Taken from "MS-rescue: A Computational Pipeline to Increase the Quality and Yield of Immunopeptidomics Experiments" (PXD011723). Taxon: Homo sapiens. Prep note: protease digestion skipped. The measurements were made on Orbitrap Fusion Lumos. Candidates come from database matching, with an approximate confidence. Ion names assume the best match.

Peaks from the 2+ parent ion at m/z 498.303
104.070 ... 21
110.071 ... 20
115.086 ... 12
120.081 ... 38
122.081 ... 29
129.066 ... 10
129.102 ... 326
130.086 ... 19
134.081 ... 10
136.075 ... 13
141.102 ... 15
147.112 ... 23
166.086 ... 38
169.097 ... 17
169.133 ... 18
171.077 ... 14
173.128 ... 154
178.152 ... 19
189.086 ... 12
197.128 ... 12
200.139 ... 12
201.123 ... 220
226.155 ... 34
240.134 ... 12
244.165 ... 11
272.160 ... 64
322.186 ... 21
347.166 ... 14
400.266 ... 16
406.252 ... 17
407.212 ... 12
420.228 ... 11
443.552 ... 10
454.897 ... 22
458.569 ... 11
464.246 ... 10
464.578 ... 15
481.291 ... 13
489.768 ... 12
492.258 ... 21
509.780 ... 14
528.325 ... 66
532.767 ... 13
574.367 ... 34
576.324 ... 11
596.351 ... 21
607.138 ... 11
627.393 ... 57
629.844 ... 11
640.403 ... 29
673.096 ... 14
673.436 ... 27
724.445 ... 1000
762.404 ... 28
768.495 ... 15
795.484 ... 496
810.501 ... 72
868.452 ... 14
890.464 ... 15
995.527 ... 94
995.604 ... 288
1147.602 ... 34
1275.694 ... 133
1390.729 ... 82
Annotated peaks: 147.11 y1 +K | 244.17 y2 +P | 400.27 y3 +R | 528.33 y4 +Q | 627.39 y5 +V | 724.45 y6 +P | 795.48 y7 +A | 201.12 b2 +SL | 272.16 b3 +A | 129.10 y1-H2O | 130.09 y1-NH3 | 226.16 y2-H2O | 173.13 a2 | 995.60 prec | 141.10 internal AP-CO | 169.10 internal AP | 169.13 internal PV-CO | 197.13 internal PV
Best candidate: SLAPVQRPK (very strong, 99%)
Share of listed intensity explained: 72%
Bonds covered: 7 of 8
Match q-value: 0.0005
Observed mass: 994.591 Da